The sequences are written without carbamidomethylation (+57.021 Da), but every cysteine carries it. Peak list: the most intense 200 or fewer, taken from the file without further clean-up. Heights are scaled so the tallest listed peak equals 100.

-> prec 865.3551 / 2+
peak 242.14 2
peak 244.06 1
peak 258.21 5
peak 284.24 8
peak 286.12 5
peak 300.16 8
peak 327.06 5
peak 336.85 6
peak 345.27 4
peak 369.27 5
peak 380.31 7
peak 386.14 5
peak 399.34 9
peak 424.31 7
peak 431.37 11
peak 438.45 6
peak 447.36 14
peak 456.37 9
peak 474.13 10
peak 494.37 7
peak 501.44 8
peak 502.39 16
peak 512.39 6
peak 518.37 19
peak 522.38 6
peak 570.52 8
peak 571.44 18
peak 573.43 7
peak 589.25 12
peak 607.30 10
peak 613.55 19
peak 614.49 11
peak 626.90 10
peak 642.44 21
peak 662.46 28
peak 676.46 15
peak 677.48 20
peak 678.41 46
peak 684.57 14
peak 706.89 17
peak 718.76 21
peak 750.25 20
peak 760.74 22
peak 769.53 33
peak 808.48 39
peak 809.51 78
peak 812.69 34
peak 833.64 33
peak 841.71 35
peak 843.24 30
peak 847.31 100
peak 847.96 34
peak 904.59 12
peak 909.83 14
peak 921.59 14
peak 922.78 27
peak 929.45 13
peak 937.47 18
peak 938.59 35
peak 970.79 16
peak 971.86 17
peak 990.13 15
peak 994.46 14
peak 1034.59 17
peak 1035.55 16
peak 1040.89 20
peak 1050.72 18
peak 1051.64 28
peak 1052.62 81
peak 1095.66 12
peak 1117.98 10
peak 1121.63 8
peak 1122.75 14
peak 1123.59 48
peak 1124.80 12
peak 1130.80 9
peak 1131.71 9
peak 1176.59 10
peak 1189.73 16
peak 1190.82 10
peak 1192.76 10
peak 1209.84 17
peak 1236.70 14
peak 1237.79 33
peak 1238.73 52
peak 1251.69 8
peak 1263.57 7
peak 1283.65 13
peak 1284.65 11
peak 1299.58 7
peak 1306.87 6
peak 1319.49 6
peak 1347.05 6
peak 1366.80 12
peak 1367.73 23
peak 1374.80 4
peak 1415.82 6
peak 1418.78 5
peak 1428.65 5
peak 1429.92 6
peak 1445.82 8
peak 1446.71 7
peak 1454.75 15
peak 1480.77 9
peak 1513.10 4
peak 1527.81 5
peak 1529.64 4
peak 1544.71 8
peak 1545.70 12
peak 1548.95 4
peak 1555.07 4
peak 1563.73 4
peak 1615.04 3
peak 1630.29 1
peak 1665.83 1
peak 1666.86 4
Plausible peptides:
* SSTSEDANEMCSFVR(+10) [0.99]
Modified residues: a heavy SILAC label on R15
Molecular formula: C61[13C]6H106N16[15N]4O29S2
Precursor error: -0.1 ppm
Bonds covered: 11 of 14
Protein match: Triosephosphate isomerase (tpi, A0A2H4RCG3)
Observed mass: 1728.696 Da
Peak labels: y_2 at 284.24, y_3 at 431.37, y_4 at 518.37, y_6 at 809.51, y_7 at 938.59, y_8 at 1052.62, y_9 at 1123.59, y_10 at 1238.73, y_11 at 1367.73, y_11^2 at 684.57, y_12 at 1454.75, b_6 at 607.30, b_12 at 1299.58, b_13 at 1446.71, b_14 at 1545.70, y_4-17 at 501.44, y_13-18^2 at 769.53, b_3-18 at 258.21, b_4-18 at 345.27, b_13-18 at 1428.65, b_14-18 at 1527.81, b_7 or y_5 at 678.41, b_9 or y_7-17 at 921.59, y_8-18 or b_10-18 at 1034.59

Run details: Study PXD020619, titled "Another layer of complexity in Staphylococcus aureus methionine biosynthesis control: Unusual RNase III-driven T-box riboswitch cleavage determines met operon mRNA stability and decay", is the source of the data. Organism of origin: Staphylococcus aureus subsp. aureus str. Newman. Sample conditions: strain: Newman; material: cells; medium: chemically defined medium without methionine; treatment: methionine addition after methionine deprivation; dose: 10 mM methionine. The digest was prepared with trypsin. Fragment tolerance: 0.5 m/z.